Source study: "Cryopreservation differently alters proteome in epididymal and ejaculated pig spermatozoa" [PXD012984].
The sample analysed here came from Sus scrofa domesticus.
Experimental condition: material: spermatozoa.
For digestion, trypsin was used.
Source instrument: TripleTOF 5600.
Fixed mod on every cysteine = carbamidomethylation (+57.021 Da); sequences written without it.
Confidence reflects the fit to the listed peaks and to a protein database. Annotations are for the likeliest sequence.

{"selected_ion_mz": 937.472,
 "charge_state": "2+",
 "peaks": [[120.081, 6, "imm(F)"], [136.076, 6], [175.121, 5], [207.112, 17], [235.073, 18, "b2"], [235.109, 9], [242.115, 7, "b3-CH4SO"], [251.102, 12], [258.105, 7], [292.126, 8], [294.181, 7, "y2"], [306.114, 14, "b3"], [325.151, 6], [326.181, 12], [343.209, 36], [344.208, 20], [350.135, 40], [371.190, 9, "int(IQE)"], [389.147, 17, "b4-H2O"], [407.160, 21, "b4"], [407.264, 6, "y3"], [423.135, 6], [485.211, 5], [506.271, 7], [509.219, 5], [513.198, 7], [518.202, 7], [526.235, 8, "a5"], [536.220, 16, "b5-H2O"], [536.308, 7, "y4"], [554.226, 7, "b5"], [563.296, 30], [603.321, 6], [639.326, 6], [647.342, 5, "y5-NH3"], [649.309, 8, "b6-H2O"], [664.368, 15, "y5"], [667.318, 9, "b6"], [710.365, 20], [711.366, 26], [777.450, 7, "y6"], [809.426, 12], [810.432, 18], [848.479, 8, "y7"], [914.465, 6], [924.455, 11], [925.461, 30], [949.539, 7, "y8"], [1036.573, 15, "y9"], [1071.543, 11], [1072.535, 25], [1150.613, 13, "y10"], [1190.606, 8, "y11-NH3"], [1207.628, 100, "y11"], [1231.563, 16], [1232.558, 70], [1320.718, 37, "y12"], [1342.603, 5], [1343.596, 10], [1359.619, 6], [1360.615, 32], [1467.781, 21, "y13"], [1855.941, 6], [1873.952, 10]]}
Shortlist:
* M(ox)SATFIGNSTAIQELFK (prob. 85%)
* MSSTFIGNSTAIQELFK (prob. 15%)
Different peptides fit this precursor.
Monoisotopic mass: 1872.9292 Da; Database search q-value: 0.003; Residues the ladder does not order: M1-S2, F16-K17